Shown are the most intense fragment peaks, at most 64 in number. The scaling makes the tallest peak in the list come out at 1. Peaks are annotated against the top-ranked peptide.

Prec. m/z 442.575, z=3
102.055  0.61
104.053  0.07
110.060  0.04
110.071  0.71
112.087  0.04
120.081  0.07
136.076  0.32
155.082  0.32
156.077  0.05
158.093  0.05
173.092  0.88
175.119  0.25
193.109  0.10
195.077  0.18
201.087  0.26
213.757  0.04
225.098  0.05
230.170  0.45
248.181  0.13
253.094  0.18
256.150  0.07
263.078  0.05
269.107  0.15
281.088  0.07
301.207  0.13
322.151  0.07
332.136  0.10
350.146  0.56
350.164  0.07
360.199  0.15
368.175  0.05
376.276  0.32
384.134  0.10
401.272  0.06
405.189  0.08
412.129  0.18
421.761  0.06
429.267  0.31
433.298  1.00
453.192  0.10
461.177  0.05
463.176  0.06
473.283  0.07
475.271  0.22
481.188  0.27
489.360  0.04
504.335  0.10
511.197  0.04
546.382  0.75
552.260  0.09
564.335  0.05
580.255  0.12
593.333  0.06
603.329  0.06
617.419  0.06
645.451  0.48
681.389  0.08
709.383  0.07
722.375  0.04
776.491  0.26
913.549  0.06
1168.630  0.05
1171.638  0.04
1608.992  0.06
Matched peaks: y2 = 433.298 | a2 = 173.092 | y3 = 546.382 | imm. H = 110.071 | imm. E = 102.055 | int. PDH = 350.146 | y4 = 645.451 | tag ion = 230.170 | y1 = 376.276 | int. PDHM = 481.188 | y5 = 776.491 | b2 = 201.087 | int. DH = 253.094 | int. HM = 269.107 | int. PDHMV = 580.255 | int. DHM = 384.134 | b6-H2O++ = 332.136 | imm. M = 104.053 | y6 = 913.549 | int. HMV = 368.175 | int. DH-CO = 225.098
Rank 1: AEPDHMVLGK[TMT6plex] - very strong, 99%
Modifications: a TMT 6/10/11-plex tag on K10 | Matched intensity: 64% | Bonds covered: 7 of 9 | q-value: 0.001 | Species: Homo sapiens

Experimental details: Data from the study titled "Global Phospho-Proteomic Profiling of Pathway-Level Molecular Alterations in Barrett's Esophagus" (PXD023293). organism=Homo sapiens. The sample: material: esophageal biopsy; multiplexed: Barrett's esophagus, paired adjacent normal and non-Barrett's control biopsies. The proteins underwent trypsin digestion. Run on Q Exactive HF-X. The software merged each recognised isotope cluster into one peak at charge 1.